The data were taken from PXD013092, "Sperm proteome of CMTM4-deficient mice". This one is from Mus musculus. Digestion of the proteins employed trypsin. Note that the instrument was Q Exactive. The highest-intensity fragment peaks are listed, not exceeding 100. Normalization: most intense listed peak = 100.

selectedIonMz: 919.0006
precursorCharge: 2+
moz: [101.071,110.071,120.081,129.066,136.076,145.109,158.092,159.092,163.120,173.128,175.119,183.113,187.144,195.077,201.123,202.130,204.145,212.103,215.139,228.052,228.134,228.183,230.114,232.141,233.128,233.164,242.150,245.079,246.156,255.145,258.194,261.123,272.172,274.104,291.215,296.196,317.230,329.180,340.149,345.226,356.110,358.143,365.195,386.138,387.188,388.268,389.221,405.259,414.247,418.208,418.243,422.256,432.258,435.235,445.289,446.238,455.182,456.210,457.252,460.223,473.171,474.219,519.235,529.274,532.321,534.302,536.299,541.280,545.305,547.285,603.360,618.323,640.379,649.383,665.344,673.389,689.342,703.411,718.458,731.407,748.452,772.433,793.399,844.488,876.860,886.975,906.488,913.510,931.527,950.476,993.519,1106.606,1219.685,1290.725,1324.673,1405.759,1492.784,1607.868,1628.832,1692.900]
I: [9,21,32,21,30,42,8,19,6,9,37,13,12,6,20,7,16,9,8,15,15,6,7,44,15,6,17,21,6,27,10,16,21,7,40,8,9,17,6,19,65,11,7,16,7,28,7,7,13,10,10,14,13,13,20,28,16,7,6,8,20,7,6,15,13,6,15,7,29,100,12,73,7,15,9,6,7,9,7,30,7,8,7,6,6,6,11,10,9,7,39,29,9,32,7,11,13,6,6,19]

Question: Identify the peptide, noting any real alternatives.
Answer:
* [+144.1021]-SLSDALISLQMVYPR | 99%

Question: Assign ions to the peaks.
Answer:
175.119	y1 +R
272.172	y2 +P
435.235	y3 +Y
534.302	y4 +V
665.344	y5 +M
793.399	y6 +Q
906.488	y7 +L
993.519	y8 +S
1106.606	y9 +I
1219.685	y10 +L
1290.725	y11 +A
1405.759	y12 +D
1492.784	y13 +S
232.141	b1 +[+144.1021]-S
345.226	b2 +L
432.258	b3 +S
547.285	b4 +D
618.323	b5 +A
731.407	b6 +L
844.488	b7 +I
931.527	b8 +S
158.092	y1-NH3
255.145	y2-NH3
418.208	y3-NH3
414.247	b3-H2O
529.274	b4-H2O
913.510	b8-H2O
204.145	a1
317.230	a2
703.411	a6
173.128	internal LS-CO
183.113	internal LS-H2O
201.123	internal LS
233.128	internal YP-CO
242.150	internal LQ
261.123	internal YP
274.104	internal SDA
329.180	internal SLQ
387.188	internal LSDA
460.223	internal SLQM
101.071	imm. Q
136.076	imm. Y
145.109	intact tag

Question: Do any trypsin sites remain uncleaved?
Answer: It has none.